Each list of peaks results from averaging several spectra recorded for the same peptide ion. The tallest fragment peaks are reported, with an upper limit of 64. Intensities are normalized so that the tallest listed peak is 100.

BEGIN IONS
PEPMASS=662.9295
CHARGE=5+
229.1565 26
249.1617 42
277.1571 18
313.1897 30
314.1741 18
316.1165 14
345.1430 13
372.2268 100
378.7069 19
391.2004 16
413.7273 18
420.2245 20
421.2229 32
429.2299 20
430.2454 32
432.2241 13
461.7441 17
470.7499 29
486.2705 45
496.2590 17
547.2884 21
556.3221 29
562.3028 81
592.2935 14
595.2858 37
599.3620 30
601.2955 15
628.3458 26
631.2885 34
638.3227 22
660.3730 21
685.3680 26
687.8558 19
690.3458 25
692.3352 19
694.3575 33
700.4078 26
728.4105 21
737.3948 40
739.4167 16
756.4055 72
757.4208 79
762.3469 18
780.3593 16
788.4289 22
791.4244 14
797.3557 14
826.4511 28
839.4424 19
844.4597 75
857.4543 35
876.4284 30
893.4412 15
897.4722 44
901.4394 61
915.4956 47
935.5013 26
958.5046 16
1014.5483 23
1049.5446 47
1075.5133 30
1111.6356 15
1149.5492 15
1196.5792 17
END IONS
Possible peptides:
  SSRVPTGATTQDAEVDDAKYGFVASGTLNPQK	confident
Mods: none
Chemical formula: C141H224N40O52
Protein match: L-asparaginase 2 (ansB, P00805)
Residues the ladder does not order: S1-V4, P5-T6, Q11-D12, A13-G21, F22-V23, P30-K32
Ions assigned:
* 316.1165 = internal-DAE
* 345.1430 = internal-TQD
* 372.2268 = y3
* 378.7069 = b8^2
* 413.7273 = y8-18^2
* 420.2245 = b9-18^2
* 429.2299 = b9^2
* 430.2454 = b4
* 470.7499 = b10-18^2
* 486.2705 = y4
* 496.2590 = internal-KYGF
* 592.2935 = b12-18^2
* 599.3620 = y5
* 601.2955 = b12^2
* 628.3458 = b6
* 685.3680 = b7
* 692.3352 = b14-18^2
* 700.4078 = y6
* 728.4105 = a8
* 739.4167 = y7-18
* 756.4055 = b8
* 757.4208 = y7
* 826.4511 = y8-18
* 839.4424 = b9-18
* 844.4597 = y8
* 857.4543 = b9
* 915.4956 = y9
* 958.5046 = b10
* 1075.5133 = b21^2

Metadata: Species sampled: Escherichia coli. Fragmentation = HCD.